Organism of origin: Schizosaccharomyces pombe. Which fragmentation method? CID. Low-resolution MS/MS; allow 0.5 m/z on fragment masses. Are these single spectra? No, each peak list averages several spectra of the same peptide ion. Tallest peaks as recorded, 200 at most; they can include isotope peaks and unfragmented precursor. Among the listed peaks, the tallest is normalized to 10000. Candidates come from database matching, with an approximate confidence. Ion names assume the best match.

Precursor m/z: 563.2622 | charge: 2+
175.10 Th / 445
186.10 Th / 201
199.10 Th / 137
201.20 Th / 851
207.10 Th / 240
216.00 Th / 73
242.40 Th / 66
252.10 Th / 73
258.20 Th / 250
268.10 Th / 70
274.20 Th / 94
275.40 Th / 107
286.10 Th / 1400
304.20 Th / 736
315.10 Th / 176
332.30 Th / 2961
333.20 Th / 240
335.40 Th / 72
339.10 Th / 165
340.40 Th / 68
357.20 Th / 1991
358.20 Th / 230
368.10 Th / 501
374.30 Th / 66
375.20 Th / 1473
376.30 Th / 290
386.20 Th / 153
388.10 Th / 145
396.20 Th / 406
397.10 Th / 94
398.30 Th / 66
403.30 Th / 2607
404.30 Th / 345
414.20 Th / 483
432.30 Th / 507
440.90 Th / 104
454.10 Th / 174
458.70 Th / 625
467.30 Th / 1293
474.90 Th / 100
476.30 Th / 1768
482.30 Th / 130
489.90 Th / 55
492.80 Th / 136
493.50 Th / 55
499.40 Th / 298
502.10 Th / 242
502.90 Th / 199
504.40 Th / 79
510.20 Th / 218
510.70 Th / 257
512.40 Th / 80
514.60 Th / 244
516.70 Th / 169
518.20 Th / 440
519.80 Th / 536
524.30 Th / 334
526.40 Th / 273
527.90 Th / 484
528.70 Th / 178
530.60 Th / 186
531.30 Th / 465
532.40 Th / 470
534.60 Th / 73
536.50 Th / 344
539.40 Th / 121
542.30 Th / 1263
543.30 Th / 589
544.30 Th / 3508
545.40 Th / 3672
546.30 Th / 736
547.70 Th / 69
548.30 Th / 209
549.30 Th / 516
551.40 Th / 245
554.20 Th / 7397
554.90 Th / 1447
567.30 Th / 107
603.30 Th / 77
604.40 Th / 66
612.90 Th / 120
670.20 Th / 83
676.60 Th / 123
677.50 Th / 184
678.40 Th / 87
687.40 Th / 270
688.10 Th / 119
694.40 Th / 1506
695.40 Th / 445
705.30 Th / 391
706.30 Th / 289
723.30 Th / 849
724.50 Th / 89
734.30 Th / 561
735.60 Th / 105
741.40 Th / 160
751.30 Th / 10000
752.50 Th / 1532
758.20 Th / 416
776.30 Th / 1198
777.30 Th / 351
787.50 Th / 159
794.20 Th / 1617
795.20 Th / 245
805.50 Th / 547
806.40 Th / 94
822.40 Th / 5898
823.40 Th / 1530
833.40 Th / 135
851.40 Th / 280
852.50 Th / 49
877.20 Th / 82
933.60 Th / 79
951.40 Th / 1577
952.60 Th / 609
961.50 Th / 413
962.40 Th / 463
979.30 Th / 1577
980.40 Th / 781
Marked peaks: 751.30 is y7, 554.20 is prec-H2O(2+), 822.40 is y8, 332.30 is y3, 403.30 is y4, 357.20 is b4-H2O, 476.30 is y9(2+), 794.20 is b8, 951.40 is y9, 979.30 is b10, 823.40 is y8 13C, 694.40 is y6, 375.20 is b4, 286.10 is b3-H2O, 467.30 is y9-H2O(2+), 542.30 is b6-H2O, 776.30 is b8-H2O, 723.30 is b7, 980.40 is b10 13C, 304.20 is b3, 952.60 is y9 13C, 734.30 is y7-NH3, 549.30 is y5-NH3, 432.30 is b5, 414.20 is b5-H2O, 962.40 is b10-NH3, 175.10 is b2, 961.50 is b10-H2O, 705.30 is b7-H2O, 404.30 is y4 13C, 851.40 is b9, 258.20 is y2-NH3, 795.20 is b8 13C, 358.20 is b4-H2O 13C, 852.50 is b9 13C
Possible peptides:
1. SSEAGQYAGQK, very strong
Mods: none | Calculated monoisotopic mass: 1124.5098 Da | Protein match: Stress response protein ish1 (ish1, Q9Y7X6) | Position in protein: 268-278 | Stretches of unproven order: Q6-Y7